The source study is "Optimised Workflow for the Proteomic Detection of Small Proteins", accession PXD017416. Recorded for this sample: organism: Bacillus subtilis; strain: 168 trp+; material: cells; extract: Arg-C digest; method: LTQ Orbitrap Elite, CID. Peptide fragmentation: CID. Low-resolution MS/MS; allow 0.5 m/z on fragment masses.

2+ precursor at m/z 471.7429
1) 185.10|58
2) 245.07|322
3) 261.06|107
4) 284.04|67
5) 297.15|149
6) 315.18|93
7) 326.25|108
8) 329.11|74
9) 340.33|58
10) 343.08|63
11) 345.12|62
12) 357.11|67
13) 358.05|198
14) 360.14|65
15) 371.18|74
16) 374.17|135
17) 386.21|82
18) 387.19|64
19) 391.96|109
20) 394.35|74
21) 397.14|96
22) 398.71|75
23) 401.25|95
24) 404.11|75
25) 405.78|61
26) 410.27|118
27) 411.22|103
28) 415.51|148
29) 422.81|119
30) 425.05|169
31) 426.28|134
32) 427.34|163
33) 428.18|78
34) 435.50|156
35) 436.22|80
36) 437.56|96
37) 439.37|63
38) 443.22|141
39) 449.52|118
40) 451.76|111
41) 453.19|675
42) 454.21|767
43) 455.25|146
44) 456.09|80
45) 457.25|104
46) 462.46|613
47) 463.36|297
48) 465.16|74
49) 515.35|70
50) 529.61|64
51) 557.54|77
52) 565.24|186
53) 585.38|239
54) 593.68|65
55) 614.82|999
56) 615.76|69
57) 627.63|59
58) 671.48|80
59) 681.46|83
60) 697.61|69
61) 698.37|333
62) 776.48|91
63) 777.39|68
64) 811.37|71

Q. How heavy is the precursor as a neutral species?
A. That works out to 941.471 Da: (m/z − 1.00728) × 2.

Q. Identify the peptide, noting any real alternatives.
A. EDLLNLPE
Probability correct: 85%

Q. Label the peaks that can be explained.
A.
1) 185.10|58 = n/a
2) 245.07|322 = y2 or b2
3) 261.06|107 = n/a
4) 284.04|67 = n/a
5) 297.15|149 = n/a
6) 315.18|93 = n/a
7) 326.25|108 = n/a
8) 329.11|74 = n/a
9) 340.33|58 = n/a
10) 343.08|63 = n/a
11) 345.12|62 = n/a
12) 357.11|67 = n/a
13) 358.05|198 = b3 or y3
14) 360.14|65 = n/a
15) 371.18|74 = n/a
16) 374.17|135 = n/a
17) 386.21|82 = n/a
18) 387.19|64 = n/a
19) 391.96|109 = n/a
20) 394.35|74 = n/a
21) 397.14|96 = n/a
22) 398.71|75 = n/a
23) 401.25|95 = n/a
24) 404.11|75 = n/a
25) 405.78|61 = n/a
26) 410.27|118 = n/a
27) 411.22|103 = n/a
28) 415.51|148 = n/a
29) 422.81|119 = n/a
30) 425.05|169 = n/a
31) 426.28|134 = n/a
32) 427.34|163 = n/a
33) 428.18|78 = n/a
34) 435.50|156 = n/a
35) 436.22|80 = n/a
36) 437.56|96 = n/a
37) 439.37|63 = n/a
38) 443.22|141 = n/a
39) 449.52|118 = n/a
40) 451.76|111 = n/a
41) 453.19|675 = b4-H2O
42) 454.21|767 = n/a
43) 455.25|146 = n/a
44) 456.09|80 = n/a
45) 457.25|104 = n/a
46) 462.46|613 = p-H2O^2
47) 463.36|297 = n/a
48) 465.16|74 = n/a
49) 515.35|70 = n/a
50) 529.61|64 = n/a
51) 557.54|77 = n/a
52) 565.24|186 = n/a
53) 585.38|239 = y5 or b5
54) 593.68|65 = n/a
55) 614.82|999 = n/a
56) 615.76|69 = n/a
57) 627.63|59 = n/a
58) 671.48|80 = n/a
59) 681.46|83 = y6-NH3 or b6-NH3
60) 697.61|69 = n/a
61) 698.37|333 = y6
62) 776.48|91 = n/a
63) 777.39|68 = n/a
64) 811.37|71 = n/a

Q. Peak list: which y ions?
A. y6.